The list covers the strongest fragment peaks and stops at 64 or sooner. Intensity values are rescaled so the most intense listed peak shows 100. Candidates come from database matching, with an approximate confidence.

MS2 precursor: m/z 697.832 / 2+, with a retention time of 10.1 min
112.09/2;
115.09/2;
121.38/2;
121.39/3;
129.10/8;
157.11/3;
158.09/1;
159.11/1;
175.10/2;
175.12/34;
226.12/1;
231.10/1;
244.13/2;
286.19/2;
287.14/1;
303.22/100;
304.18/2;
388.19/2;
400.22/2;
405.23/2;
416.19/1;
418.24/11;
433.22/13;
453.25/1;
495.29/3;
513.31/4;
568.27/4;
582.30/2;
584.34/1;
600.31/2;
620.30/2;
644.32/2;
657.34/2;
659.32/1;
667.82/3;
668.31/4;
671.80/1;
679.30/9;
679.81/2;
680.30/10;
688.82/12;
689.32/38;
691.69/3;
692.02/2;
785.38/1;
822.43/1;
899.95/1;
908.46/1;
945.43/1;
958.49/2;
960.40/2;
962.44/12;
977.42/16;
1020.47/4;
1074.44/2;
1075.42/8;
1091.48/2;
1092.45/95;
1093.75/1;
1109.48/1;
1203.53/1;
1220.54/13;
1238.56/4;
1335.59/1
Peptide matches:
* RFEPNMSDDKR, probability 99%
PTMs: none | Elemental formula: C57H91N19O20S | Matched intensity: 81% | Backbone bonds with an ion: 8 of 10 | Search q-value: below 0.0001 | Organism: Nitratidesulfovibrio vulgaris | Precursor neutral mass: 1393.649 Da | Stretches of unproven order: P4-N5, S7-D8
Marked peaks: 112.09 -> Imm-R-NH3; 157.11 -> y1-H2O; 158.09 -> y1-NH3; 175.12 -> y1; 244.13 -> internal DK; 286.19 -> y2-NH3; 303.22 -> y2; 304.18 -> b2; 388.19 -> b6++; 400.22 -> y3-H2O; 405.23 -> a3; 416.19 -> b3-NH3; 418.24 -> y3; 433.22 -> b3; 620.30 -> y5; 644.32 -> b5; 688.82 -> p-H2O++; 689.32 -> p-NH3++; 945.43 -> y8-NH3; 960.40 -> b8-NH3; 962.44 -> y8; 977.42 -> b8; 1074.44 -> b9-H2O; 1075.42 -> b9-NH3; 1091.48 -> y9; 1092.45 -> b9; 1203.53 -> b10-NH3; 1220.54 -> b10; 1238.56 -> y10

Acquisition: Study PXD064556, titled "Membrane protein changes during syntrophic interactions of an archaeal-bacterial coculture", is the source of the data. The study covers Nitratidesulfovibrio vulgaris str. Hildenborough and Methanococcus maripaludis S2. Sample conditions: material: whole cells; medium: CCMA medium, anaerobic, 37 °C; time: stationary phase. Proteolysis was carried out with trypsin. Spectra were recorded on Orbitrap Exploris 480 using HCD fragmentation.